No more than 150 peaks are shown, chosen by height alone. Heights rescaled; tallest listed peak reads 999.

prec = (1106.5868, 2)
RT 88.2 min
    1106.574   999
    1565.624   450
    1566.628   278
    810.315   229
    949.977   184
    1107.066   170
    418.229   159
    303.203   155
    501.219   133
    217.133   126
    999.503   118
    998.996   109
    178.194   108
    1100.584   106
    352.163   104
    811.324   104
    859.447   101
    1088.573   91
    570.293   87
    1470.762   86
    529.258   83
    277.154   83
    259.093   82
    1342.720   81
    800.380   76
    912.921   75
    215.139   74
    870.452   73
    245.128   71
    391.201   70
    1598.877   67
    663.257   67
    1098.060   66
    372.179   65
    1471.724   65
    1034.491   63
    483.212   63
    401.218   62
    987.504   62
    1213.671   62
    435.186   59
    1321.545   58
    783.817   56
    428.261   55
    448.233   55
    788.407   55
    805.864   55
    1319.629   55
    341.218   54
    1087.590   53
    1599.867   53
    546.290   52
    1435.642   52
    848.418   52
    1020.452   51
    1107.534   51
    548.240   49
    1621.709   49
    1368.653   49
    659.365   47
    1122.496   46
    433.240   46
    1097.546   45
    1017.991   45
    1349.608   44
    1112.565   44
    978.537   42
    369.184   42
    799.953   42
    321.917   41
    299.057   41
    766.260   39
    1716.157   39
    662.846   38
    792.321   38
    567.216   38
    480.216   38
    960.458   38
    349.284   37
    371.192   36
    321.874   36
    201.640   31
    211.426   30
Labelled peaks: y4 = 418.229, y3 = 303.203, b4 = 501.219, y10 = 1100.584, y8 = 859.447, y13 = 1470.762, y5-17 = 529.258, y12 = 1342.720, a2 = 215.139, b7 = 870.452, y14 = 1598.877, parent-17^2 = 1098.060, b3 = 372.179, b4-18 = 483.212, y9 = 987.504, y11 = 1213.671, y7 = 788.407, y14 13C = 1599.867, y5 = 546.290, y6 = 659.365, b9 = 1112.565, y14^2 = 799.953, y12-18^2 = 662.846, internal QEL = 371.192
Candidate sequences:
#1 EIEELKQELIQAEIQN[+0.9840]GVK: 98%
Modifications: deamidation on N16
Elemental formula: C96H162N24O35
Theoretical neutral mass: 2211.1634 Da
Precursor mass error: -2.0 ppm
Share of listed intensity explained: 25%
Protein match: Aminoacyl tRNA synthase complex-interacting multifunctional protein 1 (AIMP1, Q12904)
Organism: Homo sapiens
Precursor neutral mass: 2211.159 Da

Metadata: Sampled organism(s): Homo sapiens. Sample details: material: retinal pigment epithelium, organelle-enriched fraction; clinical group: no AMD (Minnesota Grading System stage 1). Digestion enzyme: trypsin. The data come from Orbitrap Fusion Lumos.